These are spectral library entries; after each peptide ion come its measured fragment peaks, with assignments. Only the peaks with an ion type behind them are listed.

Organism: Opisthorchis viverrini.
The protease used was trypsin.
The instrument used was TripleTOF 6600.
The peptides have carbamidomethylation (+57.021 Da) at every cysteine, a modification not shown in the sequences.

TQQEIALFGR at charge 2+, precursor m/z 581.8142
- 175.122 (6) "y1";
- 185.130 (8) "internal IA";
- 202.121 (8) "a2";
- 212.105 (6) "b2-H2O";
- 213.089 (8) "b2-NH3";
- 230.113 (33) "b2";
- 232.136 (12) "y2";
- 371.193 (8) "internal QEI";
- 379.217 (15) "y3";
- 403.232 (4) "y7++";
- 487.223 (11) "b4";
- 492.289 (8) "y4";
- 522.278 (7) "y9-H2O++";
- 563.336 (17) "y5";
- 572.307 (6) "a5";
- 600.314 (6) "b5";
- 671.340 (14) "b6";
- 676.403 (18) "y6";
- 805.440 (21) "y7";
- 916.476 (8) "y8-NH3";
- 931.484 (4) "b8";
- 933.501 (100) "y8";
- 1044.528 (7) "y9-NH3"
Est. probability: 0.99